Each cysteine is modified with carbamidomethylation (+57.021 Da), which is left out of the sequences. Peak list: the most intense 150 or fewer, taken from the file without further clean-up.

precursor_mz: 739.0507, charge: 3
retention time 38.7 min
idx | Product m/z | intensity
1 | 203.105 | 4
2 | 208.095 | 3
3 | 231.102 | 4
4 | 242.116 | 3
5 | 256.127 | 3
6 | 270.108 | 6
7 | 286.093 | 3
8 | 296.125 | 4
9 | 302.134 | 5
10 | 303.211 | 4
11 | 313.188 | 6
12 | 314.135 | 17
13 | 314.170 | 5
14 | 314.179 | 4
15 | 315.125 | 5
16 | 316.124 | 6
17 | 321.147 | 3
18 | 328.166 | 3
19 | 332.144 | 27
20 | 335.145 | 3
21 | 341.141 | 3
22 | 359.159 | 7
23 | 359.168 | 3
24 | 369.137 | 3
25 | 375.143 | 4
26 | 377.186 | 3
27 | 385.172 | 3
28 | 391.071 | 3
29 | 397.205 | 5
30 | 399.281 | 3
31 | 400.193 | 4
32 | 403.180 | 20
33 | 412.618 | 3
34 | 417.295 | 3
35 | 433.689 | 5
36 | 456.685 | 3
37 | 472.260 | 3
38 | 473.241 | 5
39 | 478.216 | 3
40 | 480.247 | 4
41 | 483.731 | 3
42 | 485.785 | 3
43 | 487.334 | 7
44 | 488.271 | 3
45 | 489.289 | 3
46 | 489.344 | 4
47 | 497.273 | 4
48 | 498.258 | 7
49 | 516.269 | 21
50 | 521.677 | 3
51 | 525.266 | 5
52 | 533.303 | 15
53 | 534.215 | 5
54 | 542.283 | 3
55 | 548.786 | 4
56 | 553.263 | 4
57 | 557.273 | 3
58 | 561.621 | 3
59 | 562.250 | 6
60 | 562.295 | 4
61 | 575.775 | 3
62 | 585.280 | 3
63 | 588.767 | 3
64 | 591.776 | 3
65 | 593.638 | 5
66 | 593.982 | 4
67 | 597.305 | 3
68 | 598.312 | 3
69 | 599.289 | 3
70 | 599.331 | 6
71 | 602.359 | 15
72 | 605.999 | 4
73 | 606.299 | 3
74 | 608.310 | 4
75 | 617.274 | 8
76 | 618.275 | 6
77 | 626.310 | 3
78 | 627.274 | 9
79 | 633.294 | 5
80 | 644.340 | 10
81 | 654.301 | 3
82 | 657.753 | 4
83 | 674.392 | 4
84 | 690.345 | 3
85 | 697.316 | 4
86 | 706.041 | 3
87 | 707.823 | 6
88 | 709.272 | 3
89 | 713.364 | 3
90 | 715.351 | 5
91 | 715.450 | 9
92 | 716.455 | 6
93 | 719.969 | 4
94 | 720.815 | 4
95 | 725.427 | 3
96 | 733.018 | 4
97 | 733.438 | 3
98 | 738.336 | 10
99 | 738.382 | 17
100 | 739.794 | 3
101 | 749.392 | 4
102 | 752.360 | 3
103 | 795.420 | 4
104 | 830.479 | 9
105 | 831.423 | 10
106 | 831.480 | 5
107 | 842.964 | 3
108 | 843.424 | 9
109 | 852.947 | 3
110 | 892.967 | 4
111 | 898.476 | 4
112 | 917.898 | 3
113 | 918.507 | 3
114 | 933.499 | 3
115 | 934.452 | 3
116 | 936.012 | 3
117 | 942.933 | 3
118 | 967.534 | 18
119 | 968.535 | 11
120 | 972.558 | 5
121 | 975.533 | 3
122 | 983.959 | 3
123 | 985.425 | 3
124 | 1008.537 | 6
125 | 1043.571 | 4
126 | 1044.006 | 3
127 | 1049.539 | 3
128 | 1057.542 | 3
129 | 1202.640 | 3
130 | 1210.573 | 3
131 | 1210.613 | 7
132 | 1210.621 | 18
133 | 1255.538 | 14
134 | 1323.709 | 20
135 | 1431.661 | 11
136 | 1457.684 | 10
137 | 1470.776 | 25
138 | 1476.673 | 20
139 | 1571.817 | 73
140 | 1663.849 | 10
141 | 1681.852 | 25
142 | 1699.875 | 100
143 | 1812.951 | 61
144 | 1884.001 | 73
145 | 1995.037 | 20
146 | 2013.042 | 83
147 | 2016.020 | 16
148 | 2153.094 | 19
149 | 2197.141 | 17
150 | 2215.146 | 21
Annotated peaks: 303.211 -> y2 +KR; 487.334 -> y4 +AL; 602.359 -> y5 +D; 715.450 -> y6 +L; 830.479 -> y7 +D; 967.534 -> y8 +H; 548.786 -> y9^2 +E; 1210.621 -> y10 +N; 1323.709 -> y11 +I; 1470.776 -> y12 +F; 1571.817 -> y13 +T; 1699.875 -> y14 +Q; 1812.951 -> y15 +L; 1884.001 -> y16 +A; 2013.042 -> y17 +E; 1057.542 -> y18^2 +T; 203.105 -> b2 +TT; 332.144 -> b3 +E; 403.180 -> b4 +A; 516.269 -> b5 +L; 597.305 -> y10-17^2; 1681.852 -> y14-18; 898.476 -> y15-17^2; 933.499 -> y16-18^2; 1995.037 -> y17-18; 314.135 -> b3-18; 385.172 -> b4-18; 498.258 -> b5-18; 626.310 -> b6-18; 488.271 -> a5; 2215.146 -> precursor; 302.134 -> TEA internal; 313.188 -> ALQ internal; 314.170 -> EAL internal; 716.455 -> y6 iso1; 831.480 -> y7 iso1; 968.535 -> y8 iso1
Match: TTEALQTFINEHDLDALKR
Confidence in the match: 99%
PTMs: none | Monoisotopic mass: 2214.1281 Da | Error: +1.0 ppm | Bonds covered: 16 of 18 | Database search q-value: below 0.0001 | Source protein: Transglutaminase-like enzyme (CCNA_01672, A0A0H3C8M8) | Position in protein: 121-139 | Observed mass: 2214.130 Da

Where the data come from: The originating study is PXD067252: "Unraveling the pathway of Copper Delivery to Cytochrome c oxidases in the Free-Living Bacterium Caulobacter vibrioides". Organism: Caulobacter vibrioides NA1000. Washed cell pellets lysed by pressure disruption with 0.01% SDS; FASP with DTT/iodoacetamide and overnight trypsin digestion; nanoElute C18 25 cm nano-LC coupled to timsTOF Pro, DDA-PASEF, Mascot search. Conditions of this sample: strain: NA1000; material: whole cells. Protein cleavage by trypsin. What were the spectra measured on? timsTOF Pro.